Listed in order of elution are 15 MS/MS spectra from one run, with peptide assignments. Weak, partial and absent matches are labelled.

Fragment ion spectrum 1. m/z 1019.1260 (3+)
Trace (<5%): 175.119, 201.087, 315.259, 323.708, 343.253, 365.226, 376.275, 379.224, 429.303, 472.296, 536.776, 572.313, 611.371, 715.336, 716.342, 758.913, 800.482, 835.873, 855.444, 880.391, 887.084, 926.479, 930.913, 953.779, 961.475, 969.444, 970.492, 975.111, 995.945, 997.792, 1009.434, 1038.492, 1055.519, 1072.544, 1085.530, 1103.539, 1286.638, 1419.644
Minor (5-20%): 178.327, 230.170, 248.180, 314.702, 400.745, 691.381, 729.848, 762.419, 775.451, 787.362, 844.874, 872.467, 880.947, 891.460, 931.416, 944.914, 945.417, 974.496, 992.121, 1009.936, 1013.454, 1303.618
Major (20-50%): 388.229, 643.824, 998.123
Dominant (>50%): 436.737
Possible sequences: {"(tmt)-LEREN(deam)AEVDGDDDAEEM(ox)EAK(tmt)AED": "secure, 99%"}
Formula: C117[13C]8H197N29[15N]2O55S | Share of listed intensity explained: 66% | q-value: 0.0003 | Organism: Mus musculus
Ion assignments:
ion	m/z
y4	691.381
y5 +A	762.419
y6 +E	891.460
y7 +M(ox)	1038.492
b1 +(tmt)-L	343.253
b2 +E	472.296
b3++ +R	314.702
b4++ +E	379.224
b5 +N(deam)	872.467
b5++	436.737
b7 +AE	1072.544
b7++	536.776
b9 +VD	1286.638
b9++	643.824
b11++ +GD	729.848
b12++ +D	787.362
b13++ +D	844.874
b14++ +A	880.391
b15++ +E	944.914
b16++ +E	1009.434
y7-CH4SO	974.496
y8-CH4SO	1103.539
y10-CH4SO	1303.618
b3-NH3	611.371
b5-NH3	855.444
b6-NH3	926.479
b7-NH3	1055.519
b13-H2O++	835.873
a1	315.259
precursor-CH4SO+++	997.792
precursor-NH3+++	1013.454
AE internal	201.087
AK(tmt) internal	429.303
cleaved tag	230.170
b15++ iso1	945.417
b16++ iso1	1009.936

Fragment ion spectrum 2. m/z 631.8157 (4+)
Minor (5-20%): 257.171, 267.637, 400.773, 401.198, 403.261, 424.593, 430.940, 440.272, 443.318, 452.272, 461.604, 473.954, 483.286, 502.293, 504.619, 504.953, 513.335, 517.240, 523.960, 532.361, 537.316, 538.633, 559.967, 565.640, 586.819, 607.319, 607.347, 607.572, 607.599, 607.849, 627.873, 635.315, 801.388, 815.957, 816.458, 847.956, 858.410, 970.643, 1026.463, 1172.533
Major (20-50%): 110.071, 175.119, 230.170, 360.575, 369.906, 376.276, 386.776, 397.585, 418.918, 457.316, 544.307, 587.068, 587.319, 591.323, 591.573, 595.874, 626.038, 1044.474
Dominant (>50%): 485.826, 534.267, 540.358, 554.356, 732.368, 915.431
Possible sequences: {"(tmt)-K(tmt)NVLGHM(ox)QQ(deam)GGS(ph)PTPFDR": "probable, 85%", "(tmt)-K(tmt)NVLGHM(ox)Q(deam)QGGS(ph)PTPFDR": "outside chance, 5%"}
Formula: C100[13C]8H173N28[15N]2O35PS | Share of listed intensity explained: 55% | Organism: Mus musculus
Ion assignments, assuming the first:
ion	m/z
y1 +R	175.119
y4 +PFD	534.267
y4++	267.637
y5 +T	635.315
y6 +P	732.368
b3++ +(tmt)-K(tmt)NV	400.773
b4++ +L	457.316
b5 +G	970.643
b5++	485.826
b6++ +H	554.356
b6+++	369.906
b7++ +M(ox)	627.873
b7+++	418.918
b8+++ +Q	461.604
b9+++ +Q(deam)	504.619
y4-NH3	517.240
y7-H3PO4	801.388
y7-H3PO4++	401.198
y8-H3PO4	858.410
y9-H3PO4	915.431
y10-H3PO4	1044.474
y11-H3PO4	1172.533
b12-H3PO4++	847.956
precursor-H3PO4++++	607.319
imm H	110.071
cleaved tag	230.170
b9+++ iso1	504.953
precursor-H3PO4++++ iso1	607.572

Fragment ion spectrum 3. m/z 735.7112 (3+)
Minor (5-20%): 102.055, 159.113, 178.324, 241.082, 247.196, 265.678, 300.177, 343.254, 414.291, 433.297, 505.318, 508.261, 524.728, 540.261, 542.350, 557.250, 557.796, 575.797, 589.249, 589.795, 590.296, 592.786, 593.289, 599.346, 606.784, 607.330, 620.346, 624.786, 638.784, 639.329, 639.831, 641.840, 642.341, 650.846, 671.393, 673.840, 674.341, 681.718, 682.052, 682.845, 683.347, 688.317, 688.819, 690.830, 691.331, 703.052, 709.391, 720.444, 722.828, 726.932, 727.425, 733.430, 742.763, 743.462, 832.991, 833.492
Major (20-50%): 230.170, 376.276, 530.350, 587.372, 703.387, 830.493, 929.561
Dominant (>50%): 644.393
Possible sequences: {"(tmt)-S(ph)RGSFGM(ox)Q(deam)VVSVGGPGK(tmt)": "probable, 90%"}
Formula: C86[13C]8H156N23[15N]2O31PS | Share of listed intensity explained: 59% | Organism: Mus musculus
Ion assignments:
ion	m/z
y1 +K(tmt)	376.276
y2 +G	433.297
y3 +P	530.350
y3++	265.678
y4 +G	587.372
y5 +G	644.393
y6 +V	743.462
y7 +S	830.493
y8 +V	929.561
b7++	524.728
b8++ +Q(deam)	589.249
b9++ +V	638.784
b10++ +V	688.317
b4-H3PO4	599.346
b4-H3PO4++	300.177
b8-H3PO4++	540.261
b9-H3PO4++	589.795
b10-H3PO4++	639.329
b11-H3PO4++	682.845
b11-H2O++	722.828
precursor-H3PO4+++	703.052
cleaved tag	230.170
b9-H3PO4++ iso1	590.296
b10-H3PO4++ iso1	639.831
b11-H3PO4++ iso1	683.347
b10++ iso1	688.819

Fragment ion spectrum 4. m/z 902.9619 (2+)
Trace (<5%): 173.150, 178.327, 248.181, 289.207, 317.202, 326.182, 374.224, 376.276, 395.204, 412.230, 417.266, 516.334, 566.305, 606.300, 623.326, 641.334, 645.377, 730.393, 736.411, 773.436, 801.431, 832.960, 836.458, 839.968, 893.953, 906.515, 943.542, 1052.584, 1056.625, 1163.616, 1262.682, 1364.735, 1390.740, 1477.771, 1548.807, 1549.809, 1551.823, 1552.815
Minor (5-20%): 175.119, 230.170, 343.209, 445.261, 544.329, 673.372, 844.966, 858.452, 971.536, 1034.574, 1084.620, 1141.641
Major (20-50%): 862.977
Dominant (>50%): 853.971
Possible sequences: {"(tmt)-SGAVQ(deam)GAGLLGPGS(ph)PAR": "probable, 90%"}
Formula: C71[13C]4H127N21[15N]O27P | Share of listed intensity explained: 78% | Organism: Mus musculus
Ion assignments:
ion	m/z
y1 +R	175.119
y3 +PA	343.209
b1 +(tmt)-S	317.202
b2 +G	374.224
b3 +A	445.261
b4 +V	544.329
b5 +Q(deam)	673.372
b6 +G	730.393
b7 +A	801.431
b8 +G	858.452
b9 +L	971.536
b10 +L	1084.620
b11 +G	1141.641
y3-NH3	326.182
y4-H3PO4	412.230
y6-H3PO4	566.305
y7-H3PO4	623.326
y8-H3PO4	736.411
y10-H3PO4	906.515
y12-H3PO4	1034.574
y13-H3PO4	1163.616
y14-H3PO4	1262.682
y16-H3PO4	1390.740
b14-H3PO4	1364.735
a1	289.207
a3	417.266
a4	516.334
a5	645.377
a7	773.436
a9	943.542
a10	1056.625
precursor-H3PO4++	853.971
precursor-H2O++	893.953
cleaved tag	230.170

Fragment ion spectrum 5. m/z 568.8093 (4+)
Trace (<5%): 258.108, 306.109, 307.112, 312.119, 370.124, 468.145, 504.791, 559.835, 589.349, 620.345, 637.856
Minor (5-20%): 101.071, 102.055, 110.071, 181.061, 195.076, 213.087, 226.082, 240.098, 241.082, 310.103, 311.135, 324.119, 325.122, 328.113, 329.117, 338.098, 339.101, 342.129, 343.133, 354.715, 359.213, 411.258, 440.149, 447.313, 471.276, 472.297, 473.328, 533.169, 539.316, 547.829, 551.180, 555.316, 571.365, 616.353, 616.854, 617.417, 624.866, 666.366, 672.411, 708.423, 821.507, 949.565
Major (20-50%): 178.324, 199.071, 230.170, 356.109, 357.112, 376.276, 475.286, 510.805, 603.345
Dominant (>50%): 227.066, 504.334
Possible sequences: {"(tmt)-EIVHIQAGQC(mmts)GNQIGAK(tmt) at M+2": "uncertain, 45%", "(tmt)-EIVHLQAGQC(mmts)GNQIGAK(tmt) at M+2": "uncertain, 45%", "(tmt)-EIVHIQAGQC(mmts)GN(deam)QIGAK(tmt) at M+1": "outside chance, 5%"}
Ion assignments, assuming the first:
ion	m/z
y1 +K(tmt)	376.276
y2 +A	447.313
y3 +G	504.334
y4 +I	617.417
b1 +(tmt)-E	359.213
b2 +I	472.297
b3 +V	571.365
b4 +H	708.423
b4++	354.715
b5 +I	821.507
b5++	411.258
b6 +Q	949.565
b6++	475.286
b7++ +A	510.805
b8++ +G	539.316
b9++ +Q	603.345
imm Q	101.071
imm E	102.055
imm H	110.071
cleaved tag	230.170

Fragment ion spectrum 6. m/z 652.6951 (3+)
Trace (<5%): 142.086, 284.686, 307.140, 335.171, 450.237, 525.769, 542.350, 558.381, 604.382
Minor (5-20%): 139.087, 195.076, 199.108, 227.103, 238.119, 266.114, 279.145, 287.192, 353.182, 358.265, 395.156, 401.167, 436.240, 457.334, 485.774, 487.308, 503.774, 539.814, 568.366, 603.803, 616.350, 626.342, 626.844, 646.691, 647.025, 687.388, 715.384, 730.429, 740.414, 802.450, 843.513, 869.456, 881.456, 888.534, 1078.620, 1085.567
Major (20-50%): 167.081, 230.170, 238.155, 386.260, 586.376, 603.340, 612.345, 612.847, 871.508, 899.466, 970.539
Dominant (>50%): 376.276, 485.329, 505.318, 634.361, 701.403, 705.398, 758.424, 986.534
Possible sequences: {"(tmt)-GVVTN(-nh3)GLDVSPAEEK(tmt)": "favoured, 70%"}
Ion assignments:
ion	m/z
y1 +K(tmt)	376.276
y2 +E	505.318
y3 +E	634.361
y4 +A	705.398
y5 +P	802.450
b1 +(tmt)-G	287.192
b2 +V	386.260
b3 +V	485.329
b4 +T	586.376
b6 +N(-nh3)G	740.414
y2-H2O	487.308
y3-H2O	616.350
y4-H2O	687.388
y6-H2O++	436.240
y7-H2O	970.539
y7-H2O++	485.774
y8-H2O	1085.567
b4-H2O	568.366
a2	358.265
a3	457.334
a4	558.381
precursor-H2O+++	646.691
precursor-NH3+++	647.025
cleaved tag	230.170

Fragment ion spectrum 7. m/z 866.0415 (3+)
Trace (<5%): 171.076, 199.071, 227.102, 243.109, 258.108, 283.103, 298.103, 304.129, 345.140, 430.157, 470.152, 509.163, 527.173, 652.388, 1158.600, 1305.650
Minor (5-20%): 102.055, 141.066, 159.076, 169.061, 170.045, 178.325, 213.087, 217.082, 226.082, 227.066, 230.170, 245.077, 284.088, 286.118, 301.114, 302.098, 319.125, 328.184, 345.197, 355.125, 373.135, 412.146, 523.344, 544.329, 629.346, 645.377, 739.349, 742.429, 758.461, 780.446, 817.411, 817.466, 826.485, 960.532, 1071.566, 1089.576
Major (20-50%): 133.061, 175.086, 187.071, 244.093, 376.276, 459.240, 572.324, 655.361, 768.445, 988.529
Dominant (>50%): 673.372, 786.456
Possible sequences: {"(tmt)-DNLTLW(ox)TSENQGDEGDAGEGEN": "uncertain, 40%"}
Ion assignments:
ion	m/z
y1 +N	133.061
y3 +GE	319.125
b1 +(tmt)-D	345.197
b2 +N	459.240
b3 +L	572.324
b4 +T	673.372
b5 +L	786.456
b6 +W(ox)	988.529
b7 +T	1089.576
b9 +SE	1305.650
y2-H2O	244.093
y2-NH3	245.077
y3-H2O	301.114
y3-NH3	302.098
y4-H2O	430.157
b4-H2O	655.361
b5-H2O	768.445
b7-H2O	1071.566
b8-H2O	1158.600
a3	544.329
a4	645.377
a5	758.461
a6	960.532
EG-CO internal	159.076
EG-H2O internal	169.061
EG internal	187.071
SE-H2O internal	199.071
SE internal	217.082
NQ internal	243.109
AGE internal	258.108
W(ox)T-H2O internal	286.118
W(ox)T internal	304.129
EGDA internal	373.135
imm E	102.055
cleaved tag	230.170

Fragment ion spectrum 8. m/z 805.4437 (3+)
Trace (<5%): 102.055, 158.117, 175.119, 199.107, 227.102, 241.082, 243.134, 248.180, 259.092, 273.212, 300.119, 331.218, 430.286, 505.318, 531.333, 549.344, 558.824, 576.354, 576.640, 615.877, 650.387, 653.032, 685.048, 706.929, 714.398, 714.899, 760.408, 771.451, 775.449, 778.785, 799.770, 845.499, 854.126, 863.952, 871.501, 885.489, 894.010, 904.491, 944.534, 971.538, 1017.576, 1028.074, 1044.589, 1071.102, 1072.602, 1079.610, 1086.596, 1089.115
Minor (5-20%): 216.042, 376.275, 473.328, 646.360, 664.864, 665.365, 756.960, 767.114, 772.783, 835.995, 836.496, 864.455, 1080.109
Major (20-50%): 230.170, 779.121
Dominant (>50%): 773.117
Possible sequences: {"(tmt)-TVT(ph)NN(deam)LK(tmt)SLEAQAEK(tmt)": "uncertain, 40%", "(tmt)-TVT(ph)N(deam)NLK(tmt)SLEAQAEK(tmt)": "outside chance, 25%", "(tmt)-TVTNNLK(tmt)S(ph)LEAQAEK(tmt) at M+1": "outside chance, 20%"}
Ion assignments, assuming the first:
ion	m/z
y1 +K(tmt)	376.275
y2 +E	505.318
y3 +A	576.354
y5 +AQ	775.449
y6 +E	904.491
y7 +L	1017.576
y11++	845.499
b1 +(tmt)-T	331.218
b2 +V	430.286
y8-H2O	1086.596
b8-H3PO4++	650.387
b9-H3PO4++	706.929
b10-H3PO4++	771.451
precursor-H3PO4+++	772.783
precursor-NH3+++	799.770
imm E	102.055
cleaved tag	230.170

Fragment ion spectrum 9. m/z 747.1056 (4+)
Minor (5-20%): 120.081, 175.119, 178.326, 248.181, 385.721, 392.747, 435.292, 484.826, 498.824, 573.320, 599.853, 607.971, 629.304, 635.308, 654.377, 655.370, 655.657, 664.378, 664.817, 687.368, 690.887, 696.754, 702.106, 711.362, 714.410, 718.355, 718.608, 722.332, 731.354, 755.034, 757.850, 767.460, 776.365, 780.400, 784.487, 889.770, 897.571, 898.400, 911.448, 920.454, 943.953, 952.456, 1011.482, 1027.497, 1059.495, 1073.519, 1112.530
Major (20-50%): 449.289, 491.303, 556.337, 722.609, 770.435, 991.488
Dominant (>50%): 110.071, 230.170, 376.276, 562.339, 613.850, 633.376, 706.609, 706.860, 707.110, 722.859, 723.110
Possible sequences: {"(tmt)-DRVAILVDDMADTC(mmts)GTIC(mmts)HAADK(tmt) at M+2": "probable, 90%"}
Formula: C117[13C]8H209N31[15N]2O40S5 | Share of listed intensity explained: 44% | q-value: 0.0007
Ion assignments:
ion	m/z
y1 +K(tmt)	376.276
y2 +D	491.303
y3 +A	562.339
y4 +A	633.376
y5 +H	770.435
y5++	385.721
b5	784.487
b5++	392.747
b6 +L	897.571
b6++	449.289
b7++ +V	498.824
b8++ +D	556.337
b9++ +D	613.850
b4-NH3	654.377
b5-NH3	767.460
imm H	110.071
cleaved tag	230.170

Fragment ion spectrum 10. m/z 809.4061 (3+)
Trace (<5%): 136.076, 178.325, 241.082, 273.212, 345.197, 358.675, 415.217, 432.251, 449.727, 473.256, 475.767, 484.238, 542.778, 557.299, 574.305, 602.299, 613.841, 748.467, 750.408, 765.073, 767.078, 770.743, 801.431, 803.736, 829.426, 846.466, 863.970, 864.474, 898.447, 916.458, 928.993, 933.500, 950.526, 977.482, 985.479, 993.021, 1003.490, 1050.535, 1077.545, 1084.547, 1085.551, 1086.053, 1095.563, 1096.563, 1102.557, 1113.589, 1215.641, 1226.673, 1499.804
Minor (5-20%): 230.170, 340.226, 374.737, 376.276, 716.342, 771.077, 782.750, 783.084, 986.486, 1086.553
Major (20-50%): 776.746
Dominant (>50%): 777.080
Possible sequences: {"(tmt)-N(deam)QENIS(ph)SVLYSDSFRK(tmt)": "favoured, 80%"}
Ion assignments:
ion	m/z
y1 +K(tmt)	376.276
y3++ +FR	340.226
y14++	977.482
b1 +(tmt)-N(deam)	345.197
b2 +Q	473.256
b3 +E	602.299
b4 +N	716.342
b5 +I	829.426
y4-H2O	748.467
y4-H2O++	374.737
y5-NH3	864.474
y5-H2O++	432.251
y6-H2O	950.526
y6-H2O++	475.767
y7-H2O	1113.589
y7-H2O++	557.299
y8-H2O	1226.673
y8-H2O++	613.841
y11-H3PO4	1499.804
y11-H3PO4++	750.408
y13-H3PO4++	863.970
b6-H3PO4	898.447
b7-H3PO4	985.479
b8-H3PO4	1084.547
a3	574.305
a5	801.431
precursor-H3PO4+++	776.746
precursor-NH3+++	803.736
imm Y	136.076
cleaved tag	230.170

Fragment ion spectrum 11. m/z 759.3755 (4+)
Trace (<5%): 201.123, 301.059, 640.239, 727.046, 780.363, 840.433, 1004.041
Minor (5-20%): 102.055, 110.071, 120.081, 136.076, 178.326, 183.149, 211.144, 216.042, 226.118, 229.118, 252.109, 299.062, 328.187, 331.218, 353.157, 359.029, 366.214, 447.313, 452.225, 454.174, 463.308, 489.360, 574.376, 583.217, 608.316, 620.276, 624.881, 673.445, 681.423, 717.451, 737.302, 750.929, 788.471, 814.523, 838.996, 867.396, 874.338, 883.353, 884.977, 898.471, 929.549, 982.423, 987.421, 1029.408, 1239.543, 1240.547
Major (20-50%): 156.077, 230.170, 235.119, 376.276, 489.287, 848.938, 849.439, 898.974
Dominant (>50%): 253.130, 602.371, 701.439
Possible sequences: {"(tmt)-TTGIVLDSGDGVTHNVPIYEGY(ph)ALPH": "probable, 90%", "(tmt)-TTGIVLDSGDGVTHNVPIY(ph)EGYALPH": "outside chance, 10%"}
Localization is not certain.
Formula: C130[13C]4H206N32[15N]O45P | Share of listed intensity explained: 76% | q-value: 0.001 | Termini: one end was not made by the enzyme
Ion assignments, assuming the first:
ion	m/z
y1 +H	156.077
y2 +P	253.130
y3 +L	366.214
y6 +GY(ph)A	737.302
y8 +YE	1029.408
y10 +PI	1239.543
y10++	620.276
b1 +(tmt)-T	331.218
b3 +TG	489.287
b4 +I	602.371
b5 +V	701.439
b6 +L	814.523
b7 +D	929.549
b15++	848.938
b16++ +V	898.471
y2-H2O	235.119
b15-NH3++	840.433
a4	574.376
a5	673.445
PI-CO internal	183.149
VT internal	201.123
PI internal	211.144
LD internal	229.118
HN internal	252.109
GY(ph) internal	301.059
VLD internal	328.187
THN internal	353.157
VTHN internal	452.225
imm E	102.055
imm H	110.071
imm Y	136.076
imm Y(ph)	216.042
cleaved tag	230.170
b15++ iso1	849.439
b16++ iso1	898.974
y10 iso1	1240.547

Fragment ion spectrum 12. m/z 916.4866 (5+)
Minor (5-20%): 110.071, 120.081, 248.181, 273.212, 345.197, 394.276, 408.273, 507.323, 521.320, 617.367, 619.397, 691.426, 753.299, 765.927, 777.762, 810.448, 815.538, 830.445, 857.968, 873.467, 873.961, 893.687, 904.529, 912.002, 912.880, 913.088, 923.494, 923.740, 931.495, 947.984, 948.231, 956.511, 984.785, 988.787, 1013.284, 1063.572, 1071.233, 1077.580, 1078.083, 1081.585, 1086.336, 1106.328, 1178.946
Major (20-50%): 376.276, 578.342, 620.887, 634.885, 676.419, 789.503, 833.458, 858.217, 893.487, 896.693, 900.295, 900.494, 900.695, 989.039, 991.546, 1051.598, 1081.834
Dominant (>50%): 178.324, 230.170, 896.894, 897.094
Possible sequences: {"(tmt)-DLK(tmt)PENILC(mmts)ESPEK(tmt)VS(ph)PVK(tmt)IC(mmts)DFDLGSGVK(tmt) at M+1": "probable, 95%", "(tmt)-DLK(tmt)PENILC(mmts)ES(ph)PEK(tmt)VSPVK(tmt)IC(mmts)DFDLGSGVK(tmt) at M+1": "outside chance, 5%"}
Localization is not certain.
Formula: C185[13C]20H340N40[15N]5O60PS4 | Share of listed intensity explained: 56% | Organism: Mus musculus
Ion assignments, assuming the first:
ion	m/z
y1 +K(tmt)	376.276
y4 +SGV	619.397
y5 +G	676.419
y6 +L	789.503
y7 +D	904.529
y8 +F	1051.598
y12++	893.487
y14++ +PV	991.546
b1 +(tmt)-D	345.197
b3 +LK(tmt)	815.538
b3++	408.273
b5++ +PE	521.320
b6++ +N	578.342
b7++ +I	634.885
b8++ +L	691.426
b9++ +C(mmts)	765.927
b10++ +E	830.445
b11++ +S	873.961
b15+++	810.448
b18+++ +S(ph)PV	931.495
precursor-H3PO4^5	896.693
precursor-NH3^5	912.880
imm F	120.081
cleaved tag	230.170
precursor-H3PO4^5 iso1	896.894
precursor-H3PO4^5 iso2	897.094
precursor-NH3^5 iso1	913.088

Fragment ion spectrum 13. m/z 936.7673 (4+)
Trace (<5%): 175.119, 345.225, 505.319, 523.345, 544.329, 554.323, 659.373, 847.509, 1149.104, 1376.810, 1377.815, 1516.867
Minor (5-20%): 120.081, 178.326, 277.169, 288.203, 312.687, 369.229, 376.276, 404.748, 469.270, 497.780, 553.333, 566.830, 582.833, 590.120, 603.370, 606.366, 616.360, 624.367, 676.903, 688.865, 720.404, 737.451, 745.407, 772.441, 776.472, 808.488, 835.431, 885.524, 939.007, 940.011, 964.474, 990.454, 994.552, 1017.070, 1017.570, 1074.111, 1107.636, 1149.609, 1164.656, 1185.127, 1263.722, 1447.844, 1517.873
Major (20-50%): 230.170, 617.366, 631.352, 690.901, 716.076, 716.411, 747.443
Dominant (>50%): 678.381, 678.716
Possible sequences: {"(tmt)-VSHALAEGLGVIAC(mmts)IGEK(tmt)LDEREAGITEK(tmt) at M+2": "secure, 99%"}
Formula: C154[13C]12H280N39[15N]3O50S2 | Share of listed intensity explained: 70% | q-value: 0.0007 | Organism: Mus musculus
Ion assignments:
ion	m/z
y1 +K(tmt)	376.276
y2 +E	505.319
y3 +T	606.366
y5 +GI	776.472
y6 +A	847.509
y8++ +RE	566.830
y9++ +E	631.352
y10++ +D	688.865
y11++ +L	745.407
y12+++ +K(tmt)	616.360
y13+++ +E	659.373
y14++ +G	1017.070
y14+++	678.381
y15+++ +I	716.076
b3 +(tmt)-VSH	553.333
b3++	277.169
b4 +A	624.367
b4++	312.687
b5 +L	737.451
b5++	369.229
b6 +A	808.488
b6++	404.748
b7++ +E	469.270
b8 +G	994.552
b8++	497.780
b9 +L	1107.636
b9++	554.323
b10 +G	1164.656
b10++	582.833
b11 +V	1263.722
b12 +I	1376.810
b13 +A	1447.844
GEK(tmt) internal	544.329
cleaved tag	230.170
y14+++ iso1	678.716
y15+++ iso1	716.411
y14++ iso1	1017.570
b12 iso1	1377.815

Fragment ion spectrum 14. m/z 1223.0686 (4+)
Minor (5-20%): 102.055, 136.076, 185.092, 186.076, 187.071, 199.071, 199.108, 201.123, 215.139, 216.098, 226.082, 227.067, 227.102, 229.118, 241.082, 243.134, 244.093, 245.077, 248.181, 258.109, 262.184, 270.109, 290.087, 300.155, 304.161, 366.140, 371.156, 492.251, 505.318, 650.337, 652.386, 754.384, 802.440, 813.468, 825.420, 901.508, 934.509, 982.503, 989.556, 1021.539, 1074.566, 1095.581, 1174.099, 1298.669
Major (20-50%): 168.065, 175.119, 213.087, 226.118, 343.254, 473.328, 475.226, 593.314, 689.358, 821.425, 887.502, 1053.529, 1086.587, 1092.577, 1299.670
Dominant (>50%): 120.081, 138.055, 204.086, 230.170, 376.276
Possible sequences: no confident match

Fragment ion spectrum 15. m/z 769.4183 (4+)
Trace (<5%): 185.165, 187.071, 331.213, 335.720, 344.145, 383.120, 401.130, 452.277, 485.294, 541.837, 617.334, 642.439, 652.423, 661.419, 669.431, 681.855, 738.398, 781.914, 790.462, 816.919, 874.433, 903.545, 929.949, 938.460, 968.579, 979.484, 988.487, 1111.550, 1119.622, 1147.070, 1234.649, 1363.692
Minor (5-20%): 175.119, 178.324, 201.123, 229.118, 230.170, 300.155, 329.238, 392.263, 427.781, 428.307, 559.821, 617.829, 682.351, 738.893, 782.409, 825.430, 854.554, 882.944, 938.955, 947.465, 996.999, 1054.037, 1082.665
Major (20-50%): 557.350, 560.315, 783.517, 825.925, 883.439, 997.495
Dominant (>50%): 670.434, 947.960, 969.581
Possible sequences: {"(tmt)-LDVLIHNAGISSC(mmts)GRTRETFNLLLR at M+1": "outside chance, 15%", "(tmt)-IAIIVDDIIDDVDSFLAAAETLK(succ)ER": "outside chance, 10%"}
Different peptides fit this precursor.
Ion assignments, assuming the first:
ion	m/z
y1 +R	175.119
b3 +(tmt)-LDV	557.350
b4 +L	670.434
b5 +I	783.517
b4-H2O	652.423
a4	642.439
cleaved tag	230.170

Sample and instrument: The sample comes from Mus musculus. Experimental condition: strain: C57BL/6J; material: quadriceps muscle; extract: TiO2 phosphopeptide enrichment (acetyl-lysine flow-through); sex: male; mixed groups: young, aged, aged + Corylin, pooled reference. The peptides result from digestion with trypsin. Measured on Orbitrap Fusion Lumos.